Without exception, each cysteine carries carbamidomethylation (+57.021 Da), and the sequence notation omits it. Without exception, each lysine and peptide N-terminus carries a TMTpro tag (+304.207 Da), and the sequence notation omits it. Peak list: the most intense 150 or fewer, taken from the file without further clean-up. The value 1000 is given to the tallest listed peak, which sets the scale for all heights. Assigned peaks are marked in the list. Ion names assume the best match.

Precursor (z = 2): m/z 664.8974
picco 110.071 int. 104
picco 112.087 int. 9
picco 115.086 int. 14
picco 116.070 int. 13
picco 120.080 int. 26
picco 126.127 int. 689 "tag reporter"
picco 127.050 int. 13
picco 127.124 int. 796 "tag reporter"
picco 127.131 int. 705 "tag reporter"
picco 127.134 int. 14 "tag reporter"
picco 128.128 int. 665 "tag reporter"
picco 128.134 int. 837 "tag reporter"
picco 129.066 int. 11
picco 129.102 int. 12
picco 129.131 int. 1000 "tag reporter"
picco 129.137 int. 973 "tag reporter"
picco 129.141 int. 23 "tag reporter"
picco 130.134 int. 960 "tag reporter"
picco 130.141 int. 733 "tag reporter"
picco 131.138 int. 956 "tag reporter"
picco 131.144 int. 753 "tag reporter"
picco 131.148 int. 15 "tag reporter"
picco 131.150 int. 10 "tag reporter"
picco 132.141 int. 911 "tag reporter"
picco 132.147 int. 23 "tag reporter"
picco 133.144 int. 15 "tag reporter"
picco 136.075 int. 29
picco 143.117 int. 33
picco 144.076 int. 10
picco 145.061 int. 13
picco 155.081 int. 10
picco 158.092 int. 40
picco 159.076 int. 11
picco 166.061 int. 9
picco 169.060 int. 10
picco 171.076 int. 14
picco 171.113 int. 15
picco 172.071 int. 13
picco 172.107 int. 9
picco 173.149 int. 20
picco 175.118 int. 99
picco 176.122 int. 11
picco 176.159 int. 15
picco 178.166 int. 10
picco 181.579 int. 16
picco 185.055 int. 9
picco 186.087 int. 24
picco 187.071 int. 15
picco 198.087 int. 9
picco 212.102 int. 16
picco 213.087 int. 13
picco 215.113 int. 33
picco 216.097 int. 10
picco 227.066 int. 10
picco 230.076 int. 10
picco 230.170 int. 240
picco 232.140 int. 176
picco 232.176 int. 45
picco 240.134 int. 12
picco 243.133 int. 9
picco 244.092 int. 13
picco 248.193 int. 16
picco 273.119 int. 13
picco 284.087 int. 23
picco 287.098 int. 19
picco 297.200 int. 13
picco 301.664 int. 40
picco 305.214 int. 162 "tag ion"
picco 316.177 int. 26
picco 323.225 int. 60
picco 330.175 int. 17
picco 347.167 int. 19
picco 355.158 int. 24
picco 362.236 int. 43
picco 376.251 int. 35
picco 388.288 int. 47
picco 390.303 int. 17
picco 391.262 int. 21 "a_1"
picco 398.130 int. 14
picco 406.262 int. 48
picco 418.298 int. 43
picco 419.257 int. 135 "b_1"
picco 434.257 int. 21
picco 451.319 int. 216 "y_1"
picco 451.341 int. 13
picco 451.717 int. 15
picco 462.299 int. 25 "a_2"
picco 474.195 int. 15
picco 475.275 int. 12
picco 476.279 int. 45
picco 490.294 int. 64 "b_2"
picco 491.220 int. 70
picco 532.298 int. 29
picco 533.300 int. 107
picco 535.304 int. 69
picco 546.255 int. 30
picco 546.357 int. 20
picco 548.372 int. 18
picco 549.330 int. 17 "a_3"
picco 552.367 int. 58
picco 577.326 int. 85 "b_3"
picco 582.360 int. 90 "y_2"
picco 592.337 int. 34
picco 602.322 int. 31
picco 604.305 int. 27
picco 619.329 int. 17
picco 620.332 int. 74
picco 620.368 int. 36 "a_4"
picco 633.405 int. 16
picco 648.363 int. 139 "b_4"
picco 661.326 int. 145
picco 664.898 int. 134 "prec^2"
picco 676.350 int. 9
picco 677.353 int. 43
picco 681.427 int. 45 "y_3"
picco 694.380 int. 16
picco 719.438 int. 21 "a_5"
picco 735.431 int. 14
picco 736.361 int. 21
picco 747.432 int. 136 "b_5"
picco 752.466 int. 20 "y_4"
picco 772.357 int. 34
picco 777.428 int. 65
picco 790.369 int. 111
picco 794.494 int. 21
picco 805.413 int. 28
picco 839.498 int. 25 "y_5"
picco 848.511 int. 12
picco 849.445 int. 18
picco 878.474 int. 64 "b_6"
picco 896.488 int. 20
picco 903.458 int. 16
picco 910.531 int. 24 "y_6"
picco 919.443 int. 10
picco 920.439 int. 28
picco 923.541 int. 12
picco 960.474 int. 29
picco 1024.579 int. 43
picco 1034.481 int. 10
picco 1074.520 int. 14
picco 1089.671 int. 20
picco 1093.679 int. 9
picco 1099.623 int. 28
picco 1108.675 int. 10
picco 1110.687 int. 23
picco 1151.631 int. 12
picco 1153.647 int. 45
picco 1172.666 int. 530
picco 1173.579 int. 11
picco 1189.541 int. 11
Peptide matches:
* NASAVMK (confidence 99%)
Chemical formula: C45[13C]14H103N11[15N]4O16S; Calculated monoisotopic mass: 1327.7779 Da; Matched intensity: 75%; Cleavages seen: 6 of 6; Residues whose order the peaks leave open: none
Likely also present: GGGGSGQDNGLEGLGSDGR (3+), giving y_1 = 175.12, y_2 = 232.14, y_3 = 347.17, b_3 = 476.28, y_5 = 491.22, b_4 = 533.30, y_6 = 604.31, b_5 = 620.33, y_7 = 661.33, b_6 = 677.35, y_8 = 790.37, b_7 = 805.41, y_9 = 903.46, b_8 = 920.44, y_10 = 960.47, b_9 = 1034.48, y_11 = 1074.52, y_12 = 1189.54

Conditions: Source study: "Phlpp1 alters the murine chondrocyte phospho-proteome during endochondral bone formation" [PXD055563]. The sample was obtained from Mus musculus. Conditions of this sample: material: chondrocytes; extract: total protein (unenriched); fraction: 10. Digestion: trypsin. Acquisition was done on Orbitrap Fusion Lumos.